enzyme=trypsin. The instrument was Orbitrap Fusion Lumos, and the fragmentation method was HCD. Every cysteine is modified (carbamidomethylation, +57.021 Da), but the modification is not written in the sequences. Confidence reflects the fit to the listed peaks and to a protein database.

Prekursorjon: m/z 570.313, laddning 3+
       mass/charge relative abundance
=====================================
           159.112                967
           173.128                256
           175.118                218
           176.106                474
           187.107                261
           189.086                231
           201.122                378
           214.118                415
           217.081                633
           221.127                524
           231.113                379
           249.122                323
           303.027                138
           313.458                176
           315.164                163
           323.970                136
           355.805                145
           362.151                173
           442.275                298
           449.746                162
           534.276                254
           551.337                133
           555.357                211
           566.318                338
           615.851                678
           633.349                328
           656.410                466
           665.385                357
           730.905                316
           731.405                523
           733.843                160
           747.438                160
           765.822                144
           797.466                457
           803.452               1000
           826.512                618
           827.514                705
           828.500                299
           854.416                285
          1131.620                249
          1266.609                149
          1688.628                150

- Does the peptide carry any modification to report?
  Nope.

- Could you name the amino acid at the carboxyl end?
  Arginine, symbol R.

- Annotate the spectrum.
    175.118 y(1)
  221.127 a(2)
  231.113 b(2)-18
  249.122 b(2)
  315.164 VTN internal
  362.151 b(3)-18
  534.276 y(4)
  566.318 y(10)^2+
  615.851 y(11)^2+
  633.349 y(5)
  665.385 y(12)^2+
  730.905 y(13)^2+
  731.405 y(13)^2+ isotope
  803.452 y(7)
  1131.620 y(10)

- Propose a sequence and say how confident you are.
  FTMVVTNIGLVACKR (confident, 99%)
Likely also present: GGVVGLTLPVAR, charge 2, m/z 569.85; its peaks: b(3) 214.118, y(4) 442.275, y(5) 555.357, y(6) 656.410, y(8) 826.512